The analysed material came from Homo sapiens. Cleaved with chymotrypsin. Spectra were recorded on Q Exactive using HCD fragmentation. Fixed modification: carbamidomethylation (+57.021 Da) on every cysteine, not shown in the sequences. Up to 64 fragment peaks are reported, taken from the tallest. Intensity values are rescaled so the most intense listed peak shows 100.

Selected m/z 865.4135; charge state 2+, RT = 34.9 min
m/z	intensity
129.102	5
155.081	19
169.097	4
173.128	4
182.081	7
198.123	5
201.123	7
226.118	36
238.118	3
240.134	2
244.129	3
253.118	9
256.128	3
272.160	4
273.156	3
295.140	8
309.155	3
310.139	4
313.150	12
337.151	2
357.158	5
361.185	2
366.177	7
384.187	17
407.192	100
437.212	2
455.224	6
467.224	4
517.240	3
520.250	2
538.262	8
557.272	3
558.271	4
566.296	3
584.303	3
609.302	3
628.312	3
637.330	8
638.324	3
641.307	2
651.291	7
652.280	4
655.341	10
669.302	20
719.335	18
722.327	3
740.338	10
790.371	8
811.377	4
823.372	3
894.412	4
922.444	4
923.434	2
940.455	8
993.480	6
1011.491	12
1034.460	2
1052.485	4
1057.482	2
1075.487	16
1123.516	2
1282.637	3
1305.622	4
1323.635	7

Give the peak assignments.
407.192	y4
226.118	internal QP
155.081	internal PG
719.335	y7
384.187	internal PASQ
1075.487	y11
313.150	internal SQP
1011.491	b11
655.341	b7
253.118	y2
538.262	internal PASQPG
790.371	y8
637.330	b7-H2O
295.140	internal SQP-H2O
940.455	b10
201.123	b2
1323.635	b14
182.081	y1
993.480	b11-H2O
357.158	internal PGMA
198.123	internal QP-CO
310.139	y3
169.097	internal AP
1305.622	b14-H2O
173.128	a2
467.224	internal PSQPG
272.160	b3
922.444	b10-H2O
256.128	internal PAS
238.118	internal PAS-H2O
240.134	internal APA
923.434	b10-NH3
1057.482	y11-H2O

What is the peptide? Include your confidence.
TVAPASQPGMAPSQPGAY, 99%

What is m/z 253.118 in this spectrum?
The m/z 253.118 peak is y2, meaning the last 2 residues (AY), charge 1+.

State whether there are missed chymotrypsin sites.
None were missed.

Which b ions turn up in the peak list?
b2, b3, b7, b10, b11 and b14.

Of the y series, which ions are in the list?
y1, y2, y3, y4, y7, y8 and y11.